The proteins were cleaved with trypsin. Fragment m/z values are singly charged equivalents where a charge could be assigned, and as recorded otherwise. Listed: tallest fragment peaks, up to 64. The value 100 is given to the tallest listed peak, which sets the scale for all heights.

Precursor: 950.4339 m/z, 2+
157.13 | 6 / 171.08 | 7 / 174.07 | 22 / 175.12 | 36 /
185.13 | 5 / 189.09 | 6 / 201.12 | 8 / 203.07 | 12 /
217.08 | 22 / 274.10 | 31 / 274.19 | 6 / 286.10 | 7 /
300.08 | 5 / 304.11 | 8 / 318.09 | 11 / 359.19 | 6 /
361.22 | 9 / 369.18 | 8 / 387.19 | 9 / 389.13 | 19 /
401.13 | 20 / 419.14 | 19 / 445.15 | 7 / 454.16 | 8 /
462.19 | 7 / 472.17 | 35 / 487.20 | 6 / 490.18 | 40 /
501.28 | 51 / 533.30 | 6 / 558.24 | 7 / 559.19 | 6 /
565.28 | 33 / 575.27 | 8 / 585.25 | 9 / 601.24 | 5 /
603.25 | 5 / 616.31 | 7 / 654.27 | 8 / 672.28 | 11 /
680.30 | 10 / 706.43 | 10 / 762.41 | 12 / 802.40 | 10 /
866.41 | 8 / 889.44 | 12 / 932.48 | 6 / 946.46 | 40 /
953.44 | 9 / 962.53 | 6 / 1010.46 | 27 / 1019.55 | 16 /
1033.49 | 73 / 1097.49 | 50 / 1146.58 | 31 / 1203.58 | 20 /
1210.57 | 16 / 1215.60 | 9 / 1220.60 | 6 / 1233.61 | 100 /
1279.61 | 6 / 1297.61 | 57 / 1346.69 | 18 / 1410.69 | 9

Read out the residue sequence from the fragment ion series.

Precursor m/z 950.4339, charge 2+, neutral mass 1898.853 Da.

Start at 19.018 (water plus a proton) and follow the y series from the C-terminus:
y1 175.12: +156.10 = R
y2 274.19: +99.07 = V
y3 361.22: +87.03 = S
y5 565.28: +204.06 = a mass that would fit G + M(+15.99)
y6 680.30: +115.02 = D
y8 866.41: +186.11 = a mass that would fit S + V
y9 953.44: +87.03 = S
y10 1010.46: +57.02 = G
y11 1097.49: +87.03 = S
y12 1210.57: +113.08 = L/I
y13 1297.61: +87.04 = S
y14 1410.69: +113.08 = L/I
Spacing between the final y ion and MH+: 489.17 = a gap of unknown composition

With a proton (1.007) as the starting point, the b ladder from the N-terminus reads:
b2 217.08: +216.07 = a mass that would fit D + T, or E + S
b3 304.11: +87.03 = S
b4 419.14: +115.03 = D
b5 490.18: +71.04 = A

Combined: <gap 216.07>SDALSLSGS<gap 186.11>D<gap 204.06>SVR. These steps give only the mass of each gap. L = Leu or Ile.

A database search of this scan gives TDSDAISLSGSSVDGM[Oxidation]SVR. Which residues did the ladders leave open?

TD accounts for the 216.07 gap (calc. 216.075).
SV accounts for the 186.11 gap (calc. 186.100).
GM[Oxidation] accounts for the 204.06 gap (calc. 204.057).
The whole peptide comes to 1898.853 Da, against 1898.853 measured.

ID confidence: 99%
Labelled peaks: y1+ = 175.12, y2+ = 274.19, y3+ = 361.22, y5+ = 565.28, y6+ = 680.30, y8+ = 866.41, y9+ = 953.44, y10+ = 1010.46, y11+ = 1097.49, y12+ = 1210.57, y13+ = 1297.61, y14+ = 1410.69, b2+ = 217.08, b3+ = 304.11, b4+ = 419.14, b5+ = 490.18, y5-CH4SO+ = 501.28, y6-CH4SO+ = 616.31, y8-CH4SO+ = 802.40, y9-CH4SO+ = 889.44, y10-CH4SO+ = 946.46, y11-CH4SO+ = 1033.49, y12-CH4SO+ = 1146.58, y13-CH4SO+ = 1233.61, y13-H2O+ = 1279.61, y14-CH4SO+ = 1346.69, b3-H2O+ = 286.10, b4-H2O+ = 401.13, b5-H2O+ = 472.17, b6-H2O+ = 585.25, b7-H2O+ = 672.28, a2+ = 189.09, a5+ = 462.19, internal AI-CO = 157.13, internal AI = 185.13, internal IS = 201.12, internal DS = 203.07, internal SDA = 274.10, internal DSD-H2O = 300.08, internal DSD = 318.09, internal SDAI = 387.19, internal DSDA = 389.13